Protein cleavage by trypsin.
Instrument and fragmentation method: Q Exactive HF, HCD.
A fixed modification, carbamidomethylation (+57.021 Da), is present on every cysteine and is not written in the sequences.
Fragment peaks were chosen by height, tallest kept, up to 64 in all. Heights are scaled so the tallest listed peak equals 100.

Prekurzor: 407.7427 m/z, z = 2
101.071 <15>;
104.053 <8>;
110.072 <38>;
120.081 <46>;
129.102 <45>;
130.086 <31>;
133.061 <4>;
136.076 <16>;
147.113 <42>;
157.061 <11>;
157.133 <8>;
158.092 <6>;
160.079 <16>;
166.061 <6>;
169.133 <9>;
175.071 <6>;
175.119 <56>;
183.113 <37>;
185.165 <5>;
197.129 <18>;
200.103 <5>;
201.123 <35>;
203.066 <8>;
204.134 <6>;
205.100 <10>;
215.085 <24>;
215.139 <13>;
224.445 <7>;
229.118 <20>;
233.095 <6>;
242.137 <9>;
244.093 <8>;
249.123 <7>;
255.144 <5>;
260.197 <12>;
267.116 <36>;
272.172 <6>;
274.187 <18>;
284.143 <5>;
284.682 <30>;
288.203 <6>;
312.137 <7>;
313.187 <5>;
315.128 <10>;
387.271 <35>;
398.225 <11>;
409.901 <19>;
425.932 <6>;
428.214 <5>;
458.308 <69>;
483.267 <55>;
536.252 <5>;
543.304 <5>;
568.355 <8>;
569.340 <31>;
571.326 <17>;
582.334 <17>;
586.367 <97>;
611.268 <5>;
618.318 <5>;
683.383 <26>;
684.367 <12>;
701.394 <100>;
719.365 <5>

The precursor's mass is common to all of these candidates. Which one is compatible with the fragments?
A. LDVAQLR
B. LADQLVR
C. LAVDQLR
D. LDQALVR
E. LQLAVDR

D = LDQALVR. Count the b and y ions that match: 5 for A, 5 for B, 3 for C, 8 for D and 2 for E.

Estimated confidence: 99%
Fragment matches: 175.119: y1+; 274.187: y2+; 387.271: y3+; 458.308: y4+; 586.367: y5+; 701.394: y6+; 229.118: b2+; 428.214: b4+; 158.092: y1-NH3+; 569.340: y5-NH3+; 683.383: y6-H2O+; 684.367: y6-NH3+; 201.123: a2+; 200.103: int QA; 244.093: int DQ; 313.187: int QAL; 315.128: int DQA; 101.071: imm(Q)